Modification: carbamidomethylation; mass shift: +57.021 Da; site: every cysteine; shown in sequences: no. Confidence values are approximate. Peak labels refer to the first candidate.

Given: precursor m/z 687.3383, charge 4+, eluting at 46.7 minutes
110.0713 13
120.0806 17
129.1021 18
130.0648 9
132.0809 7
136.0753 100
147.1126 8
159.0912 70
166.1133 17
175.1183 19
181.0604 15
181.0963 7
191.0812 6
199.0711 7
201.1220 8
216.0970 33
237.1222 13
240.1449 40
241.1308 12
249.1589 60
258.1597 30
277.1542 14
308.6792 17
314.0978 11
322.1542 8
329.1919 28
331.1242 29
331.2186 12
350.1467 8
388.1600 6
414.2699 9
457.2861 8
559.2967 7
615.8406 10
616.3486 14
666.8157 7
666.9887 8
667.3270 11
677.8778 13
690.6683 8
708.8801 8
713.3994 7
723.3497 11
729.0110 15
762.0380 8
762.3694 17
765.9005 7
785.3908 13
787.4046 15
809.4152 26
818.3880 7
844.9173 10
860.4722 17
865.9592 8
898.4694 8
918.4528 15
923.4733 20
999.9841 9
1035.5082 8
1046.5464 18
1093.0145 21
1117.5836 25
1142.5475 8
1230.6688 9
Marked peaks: 175.1183 y1, 331.2186 y2, 166.1133 y2 2+, 616.3486 y5, 308.6792 y5 2+, 666.8157 y11 2+, 723.3497 y12 2+, 787.4046 y13 2+, 844.9173 y14 2+, 918.4528 y15 2+, 999.9841 y16 2+, 666.9887 y16 3+, 1035.5082 y17 2+, 690.6683 y17 3+, 1093.0145 y18 2+, 729.0110 y18 3+, 1142.5475 y19 2+, 762.0380 y19 3+, 277.1542 b2, 249.1589 a2, 322.1542 internal-YW-CO, 350.1467 internal-YW, 110.0713 H immonium, 120.0806 F immonium, 136.0753 Y immonium, 159.0912 W immonium, 667.3270 y16 3+ iso1, 762.3694 y19 3+ iso1
Assignment: LYWVDAYFDKIEHSTFDGLDRR, 99%
Modified residues: none
Chemical formula: C127H180N32O37
Calculated monoisotopic mass: 2745.3187 Da
Precursor error: +2.0 ppm
Backbone bonds with an ion: 13 of 21
Source protein: Low-density lipoprotein receptor-related protein 2 (LRP2, P98164)
Position in protein: 884-905
Protein's organism: Homo sapiens
Residues whose order the peaks leave open: L1-Y2, E12-D17, G18-D20

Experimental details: Organism: Homo sapiens. Ion dissociation was performed by HCD.